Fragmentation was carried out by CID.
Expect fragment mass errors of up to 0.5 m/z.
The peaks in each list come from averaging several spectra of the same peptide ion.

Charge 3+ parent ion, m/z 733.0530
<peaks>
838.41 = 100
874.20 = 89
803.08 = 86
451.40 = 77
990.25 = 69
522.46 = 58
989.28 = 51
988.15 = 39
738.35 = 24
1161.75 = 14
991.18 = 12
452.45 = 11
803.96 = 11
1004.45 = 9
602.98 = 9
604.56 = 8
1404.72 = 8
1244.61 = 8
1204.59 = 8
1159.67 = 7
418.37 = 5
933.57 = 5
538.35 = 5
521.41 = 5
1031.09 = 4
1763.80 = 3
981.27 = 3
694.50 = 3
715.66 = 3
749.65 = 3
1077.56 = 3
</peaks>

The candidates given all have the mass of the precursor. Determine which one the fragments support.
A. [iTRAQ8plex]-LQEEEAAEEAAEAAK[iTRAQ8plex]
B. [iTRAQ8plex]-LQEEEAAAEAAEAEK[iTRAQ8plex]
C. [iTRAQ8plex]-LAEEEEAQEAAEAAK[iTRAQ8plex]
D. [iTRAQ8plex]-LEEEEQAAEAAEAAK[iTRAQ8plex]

The peptide is [iTRAQ8plex]-LQEEEAAEEAAEAAK[iTRAQ8plex] (A). Matched b and y ions per candidate: 8 for A, 5 for B, 5 for C and 5 for D.

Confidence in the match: secure, 99%
Fragment assignments:
* 451.40 = y1
* 522.46 = y2
* 418.37 = b1
* 933.57 = b5
* 1004.45 = b6
* 538.35 = b7++
* 1204.59 = b8
* 602.98 = b8++
* 1404.72 = b10
* 738.35 = b11++
* 803.08 = b12++
* 838.41 = b13++
* 874.20 = b14++
* 452.45 = y1 M+1